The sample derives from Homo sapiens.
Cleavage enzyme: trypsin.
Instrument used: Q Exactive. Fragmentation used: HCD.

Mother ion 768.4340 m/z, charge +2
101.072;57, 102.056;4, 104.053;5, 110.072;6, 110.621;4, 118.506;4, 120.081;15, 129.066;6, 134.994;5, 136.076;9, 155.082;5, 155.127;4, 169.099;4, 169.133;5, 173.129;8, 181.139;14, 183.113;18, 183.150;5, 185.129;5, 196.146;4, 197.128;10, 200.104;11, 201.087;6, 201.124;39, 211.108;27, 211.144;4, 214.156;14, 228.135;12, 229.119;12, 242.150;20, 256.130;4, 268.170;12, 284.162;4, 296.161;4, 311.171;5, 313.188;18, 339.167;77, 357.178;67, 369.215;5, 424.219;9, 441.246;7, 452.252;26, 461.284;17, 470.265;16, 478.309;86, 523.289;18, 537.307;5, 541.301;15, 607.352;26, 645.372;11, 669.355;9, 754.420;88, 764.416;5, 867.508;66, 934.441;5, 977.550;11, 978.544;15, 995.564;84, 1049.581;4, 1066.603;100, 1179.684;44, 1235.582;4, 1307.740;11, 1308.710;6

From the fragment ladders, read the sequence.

The neutral mass is 1534.853 Da for the 2+ precursor at m/z 768.4340.

Beginning at water plus a proton (19.018), read the y ions from the C-terminus:
y1 181.139: +162.121 = R(+6.02)
y2 268.170: +87.031 = S
y4 478.309: +210.139 = possibly L/I + P
y5 607.352: +129.043 = E
y6 754.420: +147.068 = F
y7 867.508: +113.088 = L/I
y8 995.564: +128.056 = Q
y9 1066.603: +71.039 = A
y10 1179.684: +113.081 = L/I
y11 1307.740: +128.056 = Q
Step from the last y ion to MH+: 228.12 = possibly D + L/I, or E + V

b ladder from the N-terminus, baseline proton = 1.007:
b2 229.119: +228.112 = possibly D + L/I, or E + V, or M + P
b3 357.178: +128.059 = Q
b4 470.265: +113.087 = L/I
b5 541.301: +71.036 = A
b6 669.355: +128.054 = Q

From these steps alone: <228.112>QLAQLFE<210.139>SR[Label:13C(6)]. Mass does not tell L from I, so L stands for either.

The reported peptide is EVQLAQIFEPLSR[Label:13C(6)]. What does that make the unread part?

- EV: calculated 228.111, observed 228.112
- PL: calculated 210.137, observed 210.139
Total: 1534.845 Da calculated, 1534.853 Da from the precursor.

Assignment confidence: near certain
Peak identities: imm. Q (101.07); a1 (102.06); imm. F (120.08); y1 (181.14); PL-CO internal (183.15); LA internal (185.13); AQ internal (200.10); a2 (201.12); b2-H2O (211.11); PL internal (211.14); QL-CO internal (214.16); VQ internal (228.14); b2 (229.12); QL internal (242.15); y2 (268.17); QLA internal (313.19); b3-H2O (339.17); b3 (357.18); QLAQ internal (441.25); b4-H2O (452.25); y4-NH3 (461.28); b4 (470.27); y4 (478.31); b5-H2O (523.29); b5 (541.30); y5 (607.35); y11-H2O(2+) (645.37); b6 (669.36); y6 (754.42); y7 (867.51); y8-H2O (977.55); y8-NH3 (978.54); y8 (995.56); y9-NH3 (1049.58); y9 (1066.60); y10 (1179.68); y11 (1307.74)